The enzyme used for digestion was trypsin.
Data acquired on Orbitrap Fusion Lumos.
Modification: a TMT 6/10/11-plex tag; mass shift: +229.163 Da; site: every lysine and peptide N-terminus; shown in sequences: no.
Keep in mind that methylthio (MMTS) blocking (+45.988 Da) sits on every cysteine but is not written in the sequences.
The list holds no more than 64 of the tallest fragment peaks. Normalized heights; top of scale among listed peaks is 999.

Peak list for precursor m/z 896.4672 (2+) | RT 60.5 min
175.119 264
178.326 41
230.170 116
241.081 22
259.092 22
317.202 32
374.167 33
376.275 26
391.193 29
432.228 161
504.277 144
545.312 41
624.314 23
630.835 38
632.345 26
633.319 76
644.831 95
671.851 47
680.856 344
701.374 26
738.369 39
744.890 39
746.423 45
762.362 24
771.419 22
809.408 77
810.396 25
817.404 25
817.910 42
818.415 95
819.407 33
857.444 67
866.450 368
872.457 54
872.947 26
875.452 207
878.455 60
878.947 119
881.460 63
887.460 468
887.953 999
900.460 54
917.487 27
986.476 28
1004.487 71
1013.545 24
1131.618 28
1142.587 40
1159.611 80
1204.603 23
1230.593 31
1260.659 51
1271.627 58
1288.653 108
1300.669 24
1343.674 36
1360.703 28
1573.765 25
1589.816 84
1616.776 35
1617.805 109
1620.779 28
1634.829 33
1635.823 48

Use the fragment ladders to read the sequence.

Precursor neutral mass is 1790.920 Da (m/z 896.4672, charge state 2+).

With water plus a proton (19.018) as the starting point, the y ladder from the C-terminus reads:
y1 175.119: +156.101 = R
y3 391.193: +216.074 = possibly D + T, or E + S (order not shown)
y4 504.277: +113.084 = L/I
y5 633.319: +129.042 = E
y6 762.362: +129.043 = E
y7 875.452: +113.090 = L/I
y8 1004.487: +129.035 = E
y ion 1360.703: +356.216 = a gap, not read here
Beyond the last y ion, up to the whole peptide (MH+): 431.22 = possibly A + M, or D + S, after taking off the terminal +229.16 (order not shown)

b ions read from the N-terminal end; the starting point is a proton (1.007):
b1 317.202: +316.195 = S with the terminal +229.16
b2 432.228: +115.026 = D
b3 545.312: +113.084 = L/I
b4 632.345: +87.033 = S
b6 917.487: +285.142 = possibly E + R, or V + W (order not shown)
b8 1159.611: +242.124 = possibly E + L/I (order not shown)
b9 1288.653: +129.042 = E
b ion 1617.805: +329.152 = a gap, not read here
How far from the last b ion to MH+ minus water? 156.11 = R

Across the two ladders, b 632.345 to the complement of y 1004.487: 156.10 = R

Sequence with mass gaps: SDLSRELEEL(216.074 Da)R. L = Leu or Ile.

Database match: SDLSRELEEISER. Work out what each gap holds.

216.074 Da is SE, whose residues add up to 216.075.
The whole peptide comes to 1790.921 Da, against 1790.920 measured.

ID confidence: very high, 99%
Annotated peaks: 175.119 -> y1, 230.170 -> intact tag, 241.081 -> internal EE-H2O, 259.092 -> internal EE, 317.202 -> b1, 374.167 -> y3-NH3, 391.193 -> y3, 432.228 -> b2, 504.277 -> y4, 545.312 -> b3, 624.314 -> y10++, 632.345 -> b4, 633.319 -> y5, 644.831 -> b9++, 671.851 -> y11-H2O++, 680.856 -> y11++, 701.374 -> b10++, 738.369 -> y12++, 744.890 -> b11++, 762.362 -> y6, 771.419 -> b5-NH3, 809.408 -> b12++, 875.452 -> y7, 887.460 -> p-H2O++, 887.953 -> p-NH3++, 900.460 -> b6-NH3, 917.487 -> b6, 986.476 -> y8-H2O, 1004.487 -> y8, 1013.545 -> b7-NH3, 1131.618 -> a8, 1142.587 -> b8-NH3, 1159.611 -> b8, 1230.593 -> y10-NH3, 1260.659 -> a9, 1271.627 -> b9-NH3, 1288.653 -> b9, 1343.674 -> y11-NH3, 1360.703 -> y11, 1589.816 -> a12, 1617.805 -> b12